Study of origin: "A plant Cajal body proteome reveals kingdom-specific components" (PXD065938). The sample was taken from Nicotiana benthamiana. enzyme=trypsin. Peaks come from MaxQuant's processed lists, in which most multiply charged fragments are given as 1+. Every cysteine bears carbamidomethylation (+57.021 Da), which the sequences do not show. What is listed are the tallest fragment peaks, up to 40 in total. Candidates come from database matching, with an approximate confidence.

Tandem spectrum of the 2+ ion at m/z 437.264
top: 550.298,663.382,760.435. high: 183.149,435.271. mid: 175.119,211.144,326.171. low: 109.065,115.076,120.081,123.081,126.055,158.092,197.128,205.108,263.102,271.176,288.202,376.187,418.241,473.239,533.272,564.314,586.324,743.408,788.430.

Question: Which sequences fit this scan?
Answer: IPLDFLR
Probability: 0.99
Could also be: none

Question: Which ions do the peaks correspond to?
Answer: 120.081: F immonium | 158.092: y1-17 | 175.119: y1 | 183.149: a2 | 211.144: b2 | 263.102: internal DF | 271.176: y2-17 | 288.202: y2 | 326.171: internal PLD | 376.187: internal LDF | 418.241: y3-17 | 435.271: y3 | 473.239: internal PLDF | 533.272: y4-17 | 550.298: y4 | 586.324: b5 | 663.382: y5 | 743.408: y6-17 | 760.435: y6

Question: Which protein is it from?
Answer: N-alpha-acetyltransferase 15, NatA auxiliary subunit-like isoform X1 (LOC104228252, A0A1U7WKB3, Nicotiana sylvestris), residues 304 to 310; it is shared, with other genes numbering 4.

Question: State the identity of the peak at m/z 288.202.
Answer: mz=288.202; ion=y2; description=the last 2 residues (LR), charge 1+

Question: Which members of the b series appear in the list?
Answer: b2 and b5.